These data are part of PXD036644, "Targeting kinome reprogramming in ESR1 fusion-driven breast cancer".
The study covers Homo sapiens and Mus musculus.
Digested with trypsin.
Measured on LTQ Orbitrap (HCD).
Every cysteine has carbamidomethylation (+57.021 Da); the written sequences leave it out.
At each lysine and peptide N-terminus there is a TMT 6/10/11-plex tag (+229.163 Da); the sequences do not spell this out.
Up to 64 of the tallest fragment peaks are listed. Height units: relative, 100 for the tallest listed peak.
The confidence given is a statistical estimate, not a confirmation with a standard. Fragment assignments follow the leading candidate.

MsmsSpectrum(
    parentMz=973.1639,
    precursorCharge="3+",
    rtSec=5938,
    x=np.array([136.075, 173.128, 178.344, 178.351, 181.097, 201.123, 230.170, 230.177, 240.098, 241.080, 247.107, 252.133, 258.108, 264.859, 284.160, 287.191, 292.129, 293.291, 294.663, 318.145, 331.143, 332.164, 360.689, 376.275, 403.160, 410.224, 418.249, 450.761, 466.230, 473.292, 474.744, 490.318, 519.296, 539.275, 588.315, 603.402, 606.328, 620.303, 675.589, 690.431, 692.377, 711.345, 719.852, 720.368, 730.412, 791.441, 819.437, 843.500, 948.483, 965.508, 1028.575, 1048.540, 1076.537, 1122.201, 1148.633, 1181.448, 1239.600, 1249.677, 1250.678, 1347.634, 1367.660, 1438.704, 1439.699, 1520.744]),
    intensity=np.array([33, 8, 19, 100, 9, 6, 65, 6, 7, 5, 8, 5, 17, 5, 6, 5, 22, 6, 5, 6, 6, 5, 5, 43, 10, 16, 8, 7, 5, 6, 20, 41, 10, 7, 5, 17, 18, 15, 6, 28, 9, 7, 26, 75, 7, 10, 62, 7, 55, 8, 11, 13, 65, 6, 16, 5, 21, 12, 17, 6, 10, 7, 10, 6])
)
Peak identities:
ion	m/z
y(1)	376.275
y(2)	490.318
y(3)	603.402
y(4)	690.431
y(8)	1148.633
y(9)	1249.677
b(2)	418.249
b(3)	519.296
b(4)	606.328
b(5)	720.368
b(6)	819.437
b(7)	948.483
b(8)	1076.537
b(9)	1239.600
b(10)	1367.660
b(11)	1438.704
y(2)-NH3	473.292
b(4)-H2O	588.315
a(5)	692.377
a(6)	791.441
a(8)	1048.540
int. VT-CO	173.128
int. VT	201.123
int. EQ-H2O	240.098
int. EQ	258.108
int. QY	292.129
int. QAM	331.143
int. MVT	332.164
imm(Y)	136.075
tag ion	230.170
y(9)+i	1250.678
b(11)+i	1439.699
Putative peptide: TSTSNVEQYQAMVTSLEESLNK, probability 0.99
Modified residues: only the fixed ones; Molecular formula: C118[13C]8H207N29[15N]2O45S; Monoisotopic mass: 2916.4792 Da; Precursor mass error: -3.2 ppm; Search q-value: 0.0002; From protein: Nucleoprotein TPR (TPR, P12270); Protein's organism: Homo sapiens; Measured neutral mass: 2916.470 Da; Residues the ladder does not order: T1-S2, M12-V13, S15-E18